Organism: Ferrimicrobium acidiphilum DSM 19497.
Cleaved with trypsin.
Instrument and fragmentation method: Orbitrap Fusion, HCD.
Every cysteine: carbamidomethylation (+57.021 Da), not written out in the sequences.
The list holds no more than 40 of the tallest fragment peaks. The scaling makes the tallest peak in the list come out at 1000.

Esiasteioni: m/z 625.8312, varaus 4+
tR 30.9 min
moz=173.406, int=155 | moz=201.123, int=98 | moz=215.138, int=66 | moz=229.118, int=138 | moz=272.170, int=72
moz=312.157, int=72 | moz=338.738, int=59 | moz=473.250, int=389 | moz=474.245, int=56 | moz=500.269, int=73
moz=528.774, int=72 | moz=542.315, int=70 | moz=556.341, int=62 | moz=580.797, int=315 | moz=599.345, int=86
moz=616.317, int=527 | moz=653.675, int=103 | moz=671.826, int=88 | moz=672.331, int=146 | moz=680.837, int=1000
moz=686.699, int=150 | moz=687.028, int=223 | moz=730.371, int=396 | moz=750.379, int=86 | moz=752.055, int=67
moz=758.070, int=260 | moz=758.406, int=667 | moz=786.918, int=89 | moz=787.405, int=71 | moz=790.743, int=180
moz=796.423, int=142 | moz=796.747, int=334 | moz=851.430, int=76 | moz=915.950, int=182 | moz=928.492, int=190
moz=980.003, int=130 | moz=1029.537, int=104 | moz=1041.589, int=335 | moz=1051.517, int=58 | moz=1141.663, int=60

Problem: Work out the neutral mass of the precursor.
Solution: M = (m/z − 1.00728) × 4 = 2499.296 Da.

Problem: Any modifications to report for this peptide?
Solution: No modification to report.

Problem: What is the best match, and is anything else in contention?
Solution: LDTIVKEELVEASQPYEQPRR (confidence 99%)

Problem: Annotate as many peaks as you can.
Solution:
680.837 y11²⁺
758.406 y19³⁺ M+1
616.317 y10²⁺
730.371 y12²⁺
473.250 y7²⁺
1041.589 b9
580.797 y9²⁺
758.070 y19³⁺
687.028 y17³⁺ M+1
928.492 b8
915.950 y15²⁺
686.699 y17³⁺
672.331 y11-NH3²⁺
796.423 y20³⁺
229.118 b2
980.003 y16²⁺
1029.537 y17²⁺
653.675 y16³⁺
201.123 a2
786.918 y13²⁺
671.826 y11-H2O²⁺
851.430 y14²⁺
500.269 internal-KEEL
312.157 b3-H2O
528.774 y8-NH3²⁺
542.315 b5
215.138 internal-TI
556.341 y4

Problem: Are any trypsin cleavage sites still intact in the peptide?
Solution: Cleavage was missed after K6 and R20, for a total of 2.

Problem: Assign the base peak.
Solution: You are looking at y11²⁺ at m/z 680.837, which corresponds to the last 11 residues (EASQPYEQPRR), charge 2+.